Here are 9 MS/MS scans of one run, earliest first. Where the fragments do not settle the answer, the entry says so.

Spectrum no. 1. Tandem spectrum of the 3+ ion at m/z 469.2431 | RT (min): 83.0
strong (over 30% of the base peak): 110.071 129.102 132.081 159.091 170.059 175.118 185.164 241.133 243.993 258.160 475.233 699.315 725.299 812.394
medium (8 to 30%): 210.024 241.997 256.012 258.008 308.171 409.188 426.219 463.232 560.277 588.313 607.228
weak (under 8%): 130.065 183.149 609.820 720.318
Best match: WVAVHLSADNHR selected as M+1 [99%]
Elemental formula: C62H93N21O17
Precursor neutral mass: 1404.707 Da (M+1 peak)
Residues the ladder does not order: A3-V4, S7-D9, N10-H11
Assigned peaks:
110.07 imm. H
159.09 imm. W
175.12 y1
258.16 a2
308.17 int. AVH
409.19 y3-NH3
426.22 y3
463.23 precursor-NH3+++
475.23 y8++
560.28 y10++
609.82 y11++
699.32 y6
812.39 y7

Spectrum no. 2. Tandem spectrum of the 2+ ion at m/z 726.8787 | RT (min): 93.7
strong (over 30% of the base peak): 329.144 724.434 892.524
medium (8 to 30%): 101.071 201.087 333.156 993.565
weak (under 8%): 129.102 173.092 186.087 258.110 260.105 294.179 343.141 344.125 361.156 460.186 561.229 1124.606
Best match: AEQMTPAPPQLAAK [90%]
Elemental formula: C63H105N17O20S
Precursor error: -1.0 ppm
Precursor neutral mass: 1451.743 Da
Residues the ladder does not order: A1-E2, P6-A7, P8-K14
Assigned peaks:
101.07 imm. Q
129.10 y1-H2O
173.09 a2
201.09 b2
258.11 int. EQ
260.11 int. QM
329.14 b3
343.14 int. QMT-H2O
361.16 int. QMT
460.19 b4
561.23 b5
724.43 y7
892.52 y9
993.57 y10
1124.61 y11

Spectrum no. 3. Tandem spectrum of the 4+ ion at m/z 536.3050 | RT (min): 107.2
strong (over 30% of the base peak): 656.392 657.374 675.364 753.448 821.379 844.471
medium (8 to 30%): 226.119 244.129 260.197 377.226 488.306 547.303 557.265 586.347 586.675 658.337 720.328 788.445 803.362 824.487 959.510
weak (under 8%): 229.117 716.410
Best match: VGGKLSNTAFVDKAPPAVIEK selected as M+1 [90%]
Elemental formula: C97H161N25O29
Precursor neutral mass: 2141.191 Da (M+1 peak)
Residues the ladder does not order: V1-A9, F10-K13, P16-A17, V18-K21
Assigned peaks:
244.13 int. DK
377.23 y7++
488.31 y4
656.39 y6
657.37 y12++
753.45 y7
824.49 y8

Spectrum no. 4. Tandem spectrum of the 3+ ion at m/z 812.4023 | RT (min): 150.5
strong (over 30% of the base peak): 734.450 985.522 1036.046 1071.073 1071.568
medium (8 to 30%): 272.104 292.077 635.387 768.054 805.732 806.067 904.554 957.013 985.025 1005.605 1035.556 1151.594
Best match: MC(+57.02)ATGHRPIC(+57.02)Q(+0.98)DTGIVTVFIR selected as M+2 [45%] / MC(+57.02)ATGHRPIC(+57.02)QDTGIVTVFIR selected as M+3 [45%]
The extra dalton could be deamidation or an isotope peak.
Precursor neutral mass: 2434.185 Da (M+2 peak)
Assigned peaks (top candidate):
292.08 b2
635.39 y5
734.45 y6
768.05 y20+++
805.73 precursor-H2O+++
806.07 precursor-NH3+++
904.55 y8
957.01 y16++
985.52 y17++
1005.61 y9
1036.05 y18++
1071.57 y19++
1151.59 y20++

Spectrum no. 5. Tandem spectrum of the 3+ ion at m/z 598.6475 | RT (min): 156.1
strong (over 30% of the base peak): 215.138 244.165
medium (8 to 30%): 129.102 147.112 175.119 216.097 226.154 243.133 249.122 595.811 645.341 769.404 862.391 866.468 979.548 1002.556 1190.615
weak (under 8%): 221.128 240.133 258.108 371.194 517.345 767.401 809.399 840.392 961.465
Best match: LEQEIQLVAC(+57.02)HLDPK selected as M+1 [90%]
Elemental formula: C78H129N21O25S
Precursor neutral mass: 1792.921 Da (M+1 peak)
Residues the ladder does not order: L1-E2, E4-V8, A9-D13
Assigned peaks:
129.10 y1-H2O
147.11 y1
215.14 a2
226.15 y2-H2O
243.13 b2
244.17 y2
258.11 int. EQ
371.19 b3
840.39 y7

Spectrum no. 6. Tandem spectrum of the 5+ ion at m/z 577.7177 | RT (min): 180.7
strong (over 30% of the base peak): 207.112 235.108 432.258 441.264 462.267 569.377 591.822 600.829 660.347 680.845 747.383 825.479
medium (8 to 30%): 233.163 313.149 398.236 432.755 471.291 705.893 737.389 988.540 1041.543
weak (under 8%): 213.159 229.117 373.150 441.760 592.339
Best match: GRSELTKIEVSPLLDAWYPEKPINK selected as M+1 [90%]
Elemental formula: C132H211N33O39
Precursor neutral mass: 2883.552 Da (M+1 peak)
Residues the ladder does not order: G1-S11, P12-L13, D15-W17, P19-K21, P22-K25
Assigned peaks:
373.15 int. DAW
471.29 y4
591.82 b11-H2O++
600.83 b11++
680.85 y11++
705.89 b13++
737.39 y12++
825.48 y7
988.54 y8

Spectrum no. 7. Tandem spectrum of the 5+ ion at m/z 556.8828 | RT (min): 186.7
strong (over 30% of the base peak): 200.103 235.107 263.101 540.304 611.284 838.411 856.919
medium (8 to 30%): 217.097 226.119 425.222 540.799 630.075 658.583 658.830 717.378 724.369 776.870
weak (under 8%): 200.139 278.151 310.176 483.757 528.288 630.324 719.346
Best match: FDFDKSVVKPNSYGDIKNLADFMK selected as M+2 [90%]
Elemental formula: C127H192N30O38S
Precursor neutral mass: 2779.378 Da (M+2 peak)
Residues the ladder does not order: F1-D2, F3-K9, P10-D15, A20-D21, M23-K24
Assigned peaks:
235.11 a2
263.10 b2
278.15 y2
425.22 y3
483.76 y8++
540.30 y9++
611.28 y5
630.32 b11-H2O++
724.37 y6
838.41 y7
856.92 y15++

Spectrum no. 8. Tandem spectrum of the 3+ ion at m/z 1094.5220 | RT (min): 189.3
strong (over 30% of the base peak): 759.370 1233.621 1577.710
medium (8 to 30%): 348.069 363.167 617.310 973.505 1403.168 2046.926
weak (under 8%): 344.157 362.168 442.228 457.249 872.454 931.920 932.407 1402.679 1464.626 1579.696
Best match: VNLDYYHLESDDLPDSGIPYTIPTNGSAGR selected as M+2 [60%]
Precursor neutral mass: 3280.544 Da (M+2 peak)
Assigned peaks:
344.16 int. PYT-H2O
362.17 int. PYT
442.23 b4
617.31 y12++
759.37 y8
872.45 y9
973.51 y10
1233.62 y12
1464.63 b12
1577.71 b13
2046.93 b18

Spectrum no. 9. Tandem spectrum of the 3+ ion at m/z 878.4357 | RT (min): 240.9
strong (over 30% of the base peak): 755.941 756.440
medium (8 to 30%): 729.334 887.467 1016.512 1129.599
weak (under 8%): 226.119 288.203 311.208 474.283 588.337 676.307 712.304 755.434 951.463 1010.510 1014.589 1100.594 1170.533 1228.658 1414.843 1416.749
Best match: LNGGC(+57.02)QVPIAC(+57.02)YAVLEGDQLWLR selected as M+1 [90%]
Elemental formula: C116H182N32O34S2
Precursor neutral mass: 2632.285 Da (M+1 peak)
Residues the ladder does not order: L1-V7, P8-A10, Y12-A13, G17-L20, L22-R23
Assigned peaks:
288.20 y2
474.28 y3
676.31 int. PIAC(+57.02)YA
712.30 b7-NH3
729.33 b7
887.47 y7
1010.51 b10
1016.51 y8
1129.60 y9
1170.53 b11
1228.66 y10

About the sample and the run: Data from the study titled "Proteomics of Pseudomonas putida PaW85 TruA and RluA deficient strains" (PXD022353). The sample under study is from Pseudomonas putida KT2440. Proteolysis: trypsin. MS instrument: LTQ Orbitrap XL.